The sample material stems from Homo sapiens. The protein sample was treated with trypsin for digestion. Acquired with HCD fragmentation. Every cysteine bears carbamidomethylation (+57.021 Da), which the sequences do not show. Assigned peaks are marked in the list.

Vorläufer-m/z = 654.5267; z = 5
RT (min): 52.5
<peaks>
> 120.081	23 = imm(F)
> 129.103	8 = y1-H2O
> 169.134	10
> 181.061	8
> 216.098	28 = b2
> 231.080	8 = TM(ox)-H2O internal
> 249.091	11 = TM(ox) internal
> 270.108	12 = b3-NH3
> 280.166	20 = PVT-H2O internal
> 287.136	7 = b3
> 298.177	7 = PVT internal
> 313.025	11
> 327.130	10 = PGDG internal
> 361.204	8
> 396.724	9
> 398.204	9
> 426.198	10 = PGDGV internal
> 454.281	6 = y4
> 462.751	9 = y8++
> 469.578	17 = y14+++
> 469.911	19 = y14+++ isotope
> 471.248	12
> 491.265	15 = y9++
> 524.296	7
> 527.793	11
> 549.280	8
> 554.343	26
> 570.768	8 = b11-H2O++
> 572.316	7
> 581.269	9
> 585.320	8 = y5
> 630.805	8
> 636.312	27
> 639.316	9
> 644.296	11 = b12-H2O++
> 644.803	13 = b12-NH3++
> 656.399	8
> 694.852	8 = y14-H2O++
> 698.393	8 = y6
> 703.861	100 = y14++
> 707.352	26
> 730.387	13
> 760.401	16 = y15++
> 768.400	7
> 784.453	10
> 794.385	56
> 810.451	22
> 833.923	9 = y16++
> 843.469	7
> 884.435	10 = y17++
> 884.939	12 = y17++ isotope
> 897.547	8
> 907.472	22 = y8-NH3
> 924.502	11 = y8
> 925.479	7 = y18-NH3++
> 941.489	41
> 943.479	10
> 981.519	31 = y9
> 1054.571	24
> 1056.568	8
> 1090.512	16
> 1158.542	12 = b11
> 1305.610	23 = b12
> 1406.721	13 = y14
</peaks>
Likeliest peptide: SQAEDVRVEGSFPVTM(ox)LPGDGVGPELMHAVK
Certainty: 0.90
Modified residues: oxidation on M16
Molecular formula: C141H226N38O47S2
Monoisotopic mass: 3267.5904 Da
Precursor mass error: +2.1 ppm
Bond coverage: 13 of 30
Source protein: Isocitrate dehydrogenase [NAD] subunit beta, mitochondrial (IDH3B, O43837)
Organism: Homo sapiens
Order not shown by the fragments: S1-Q2, E4-S11, P13-V14, P18-V22, P24-E25, H28-K31